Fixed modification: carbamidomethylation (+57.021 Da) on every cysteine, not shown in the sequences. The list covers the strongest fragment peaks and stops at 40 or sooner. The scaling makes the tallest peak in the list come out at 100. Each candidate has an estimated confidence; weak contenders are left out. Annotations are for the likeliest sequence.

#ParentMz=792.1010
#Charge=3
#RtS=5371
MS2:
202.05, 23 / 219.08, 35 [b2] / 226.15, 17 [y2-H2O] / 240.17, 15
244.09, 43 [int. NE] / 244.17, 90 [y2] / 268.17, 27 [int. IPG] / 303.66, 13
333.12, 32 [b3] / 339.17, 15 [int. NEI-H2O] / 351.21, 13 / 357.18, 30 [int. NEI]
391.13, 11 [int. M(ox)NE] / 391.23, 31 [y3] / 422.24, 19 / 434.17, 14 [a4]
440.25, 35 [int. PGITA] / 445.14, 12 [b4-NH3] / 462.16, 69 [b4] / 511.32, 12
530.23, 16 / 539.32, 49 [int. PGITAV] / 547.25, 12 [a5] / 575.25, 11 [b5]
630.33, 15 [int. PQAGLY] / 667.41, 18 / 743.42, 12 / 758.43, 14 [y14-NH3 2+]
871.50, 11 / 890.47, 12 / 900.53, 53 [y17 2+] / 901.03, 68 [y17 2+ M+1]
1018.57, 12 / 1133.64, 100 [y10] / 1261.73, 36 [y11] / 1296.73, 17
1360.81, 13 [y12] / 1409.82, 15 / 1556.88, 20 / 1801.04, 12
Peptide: AM(ox)NEIPGITAVKPQAGLYIFPK - 90%
Calculated monoisotopic mass: 2373.2766 Da; Intensity explained: 78%; Bond coverage: 9 of 21; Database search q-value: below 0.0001; From protein: alanine transaminase (IGS65_009315, A0AAX1K5F5); Protein positions: 316-337; Protein's organism: Streptococcus mutans; Observed mass: 2373.281 Da; Order taken from the database: A1-M2, P6-A10, P13-I19, P21-K22

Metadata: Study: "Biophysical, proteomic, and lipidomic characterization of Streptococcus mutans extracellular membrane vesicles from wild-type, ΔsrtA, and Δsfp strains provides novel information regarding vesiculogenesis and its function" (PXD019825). Species sampled: Streptococcus mutans serotype C. Recorded for this sample: material: cytoplasmic membrane; medium: Terleckyj defined medium; genotype: wild type. Peptides were generated by digestion with trypsin. Acquisition was done on Q Exactive HF.